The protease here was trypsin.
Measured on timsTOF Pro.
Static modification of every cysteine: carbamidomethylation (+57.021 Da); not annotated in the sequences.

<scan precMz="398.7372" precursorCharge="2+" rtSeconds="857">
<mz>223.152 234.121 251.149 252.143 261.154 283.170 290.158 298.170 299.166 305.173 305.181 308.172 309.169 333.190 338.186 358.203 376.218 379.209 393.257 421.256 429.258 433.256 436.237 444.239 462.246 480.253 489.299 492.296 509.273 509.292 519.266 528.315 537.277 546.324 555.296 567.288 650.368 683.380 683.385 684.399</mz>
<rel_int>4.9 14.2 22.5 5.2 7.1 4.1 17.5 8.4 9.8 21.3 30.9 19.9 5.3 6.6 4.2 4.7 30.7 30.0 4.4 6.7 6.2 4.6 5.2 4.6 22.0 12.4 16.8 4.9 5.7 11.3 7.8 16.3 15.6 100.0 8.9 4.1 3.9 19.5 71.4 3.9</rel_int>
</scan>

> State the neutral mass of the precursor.
Neutral mass: 795.460 Da; formula: (m/z − 1.00728) × 2.

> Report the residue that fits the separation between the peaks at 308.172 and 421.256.
Observed 113.084, residue mass 113.084, matched to leucine or isoleucine (L/I).

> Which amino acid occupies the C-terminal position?
It is lysine (K).

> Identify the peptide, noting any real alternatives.
IHGLATGK
Estimated probability: 99%

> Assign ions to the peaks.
{"a2": 223.152, "b2": 251.149, "b3-H2O": 290.158, "y3": 305.181, "b3": 308.172, "y7-H2O^2+": 333.190, "y4-H2O": 358.203, "y4": 376.218, "int. HGLA": 379.209, "a4": 393.257, "b4": 421.256, "y5": 489.299, "b5": 492.296, "y6-H2O": 528.315, "y6": 546.324, "b7": 650.368, "y7": 683.385}

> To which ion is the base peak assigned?
m/z: 546.324 | Ion: y6 | Description: the last 6 residues (GLATGK), charge 1+

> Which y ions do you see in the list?
y3, y4, y5, y6 and y7.

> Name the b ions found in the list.
b2, b3, b4, b5 and b7.